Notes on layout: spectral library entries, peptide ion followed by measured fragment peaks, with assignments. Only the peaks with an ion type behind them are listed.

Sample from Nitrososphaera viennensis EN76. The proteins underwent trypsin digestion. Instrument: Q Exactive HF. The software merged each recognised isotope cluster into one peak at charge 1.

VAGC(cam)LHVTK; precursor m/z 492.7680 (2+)
mass=72.081, height=1000 (V immonium)
mass=84.081, height=266 (K-NH3 immonium)
mass=86.097, height=444 (L/I immonium)
mass=110.071, height=333 (H immonium)
mass=129.102, height=454 (y1-H2O)
mass=130.086, height=95 (y1-NH3)
mass=143.118, height=494 (a2)
mass=147.112, height=212 (y1)
mass=171.113, height=349 (b2)
mass=237.135, height=60 (int. HV)
mass=248.160, height=119 (y2)
mass=347.228, height=54 (y3)
mass=407.716, height=96 (y7++)
mass=468.202, height=112 (int. GC(cam)LH)
mass=484.286, height=75 (y4)
mass=597.371, height=74 (y5)
mass=638.307, height=135 (b6)
mass=737.379, height=56 (b7)
mass=814.421, height=634 (y7)
mass=885.461, height=656 (y8)
Estimated confidence: 99%